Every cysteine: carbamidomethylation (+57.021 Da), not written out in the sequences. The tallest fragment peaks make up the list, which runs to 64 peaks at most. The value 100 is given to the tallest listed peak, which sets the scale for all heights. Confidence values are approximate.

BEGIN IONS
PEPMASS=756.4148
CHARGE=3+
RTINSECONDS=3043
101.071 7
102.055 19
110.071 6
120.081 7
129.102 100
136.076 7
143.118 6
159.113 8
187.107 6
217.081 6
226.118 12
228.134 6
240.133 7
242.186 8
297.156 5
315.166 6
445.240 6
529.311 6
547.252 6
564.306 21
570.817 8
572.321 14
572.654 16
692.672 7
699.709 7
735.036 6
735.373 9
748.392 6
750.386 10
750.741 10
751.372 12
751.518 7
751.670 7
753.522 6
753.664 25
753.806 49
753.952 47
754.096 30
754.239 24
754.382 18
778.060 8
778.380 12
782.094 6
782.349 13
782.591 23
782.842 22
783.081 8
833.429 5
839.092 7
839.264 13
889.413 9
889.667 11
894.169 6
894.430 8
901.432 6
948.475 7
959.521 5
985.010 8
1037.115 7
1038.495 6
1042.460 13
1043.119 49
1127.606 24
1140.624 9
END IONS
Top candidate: GLKDNIEEKLPAGEGVVKENK
Est. probability: 0.60
Also possible: none
Measured neutral mass: 2266.223 Da
Identified fragments:
y9	959.521
y11	1127.606
y11++	564.306
y18++	985.010
y19+++	699.709
b10	1140.624
b10++	570.817
y1-H2O	129.102
a2	143.118
p-NH3+++	750.741
immonium E	102.055

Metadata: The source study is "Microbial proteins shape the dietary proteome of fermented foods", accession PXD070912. Experimental condition: material: tempeh; extract: SDS lysate, S-Trap tryptic peptides. Protease used: trypsin. Fragment spectra were generated by HCD and measured on Orbitrap Exploris 480.